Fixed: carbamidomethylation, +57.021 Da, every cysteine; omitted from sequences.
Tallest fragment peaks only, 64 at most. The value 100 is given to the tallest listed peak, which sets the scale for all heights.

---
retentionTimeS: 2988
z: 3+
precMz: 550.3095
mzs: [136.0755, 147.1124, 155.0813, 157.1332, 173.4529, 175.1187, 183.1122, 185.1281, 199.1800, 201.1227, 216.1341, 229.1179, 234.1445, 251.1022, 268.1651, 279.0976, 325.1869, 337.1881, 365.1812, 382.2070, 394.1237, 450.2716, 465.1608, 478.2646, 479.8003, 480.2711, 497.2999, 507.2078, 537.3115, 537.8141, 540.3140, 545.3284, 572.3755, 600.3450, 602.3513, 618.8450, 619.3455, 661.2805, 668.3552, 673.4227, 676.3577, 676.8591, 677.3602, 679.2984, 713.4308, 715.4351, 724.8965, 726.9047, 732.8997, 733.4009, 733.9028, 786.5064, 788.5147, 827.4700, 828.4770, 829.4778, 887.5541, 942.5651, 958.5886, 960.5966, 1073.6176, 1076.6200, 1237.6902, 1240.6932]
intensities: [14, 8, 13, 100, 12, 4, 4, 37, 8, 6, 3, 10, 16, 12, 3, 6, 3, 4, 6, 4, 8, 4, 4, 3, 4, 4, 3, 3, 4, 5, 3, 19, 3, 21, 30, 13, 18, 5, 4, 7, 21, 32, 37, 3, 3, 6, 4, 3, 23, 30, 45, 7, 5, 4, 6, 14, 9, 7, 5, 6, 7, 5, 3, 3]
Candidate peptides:
1. ALIDYDATLKPTLSK (very high, 99%)
Molecular formula: C75H125N17O24 | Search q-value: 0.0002
Peak assignments: 136.08 [immonium Y], 147.11 [y1], 157.13 [a2], 183.11 [int LS-H2O], 185.13 [b2], 201.12 [int LS], 216.13 [y2-H2O], 229.12 [int ID], 234.14 [y2], 251.10 [int DY-CO], 279.10 [int DY], 394.12 [int DYD], 465.16 [int DYDA], 479.80 [y9(2+)], 507.21 [int IDYD], 537.31 [y10(2+)], 537.81 [y10(2+) iso1], 545.33 [y5], 618.85 [y11(2+)], 619.35 [y11(2+) iso1], 673.42 [y6], 676.36 [y12(2+)], 676.86 [y12(2+) iso1], 677.36 [y12(2+) iso2], 732.90 [y13(2+)], 733.40 [y13(2+) iso1], 733.90 [y13(2+) iso2], 786.51 [y7], 887.55 [y8], 958.59 [y9], 1073.62 [y10]

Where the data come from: Enzyme used for proteolysis: trypsin. The instrument in this experiment was Orbitrap Fusion; ions were fragmented by HCD.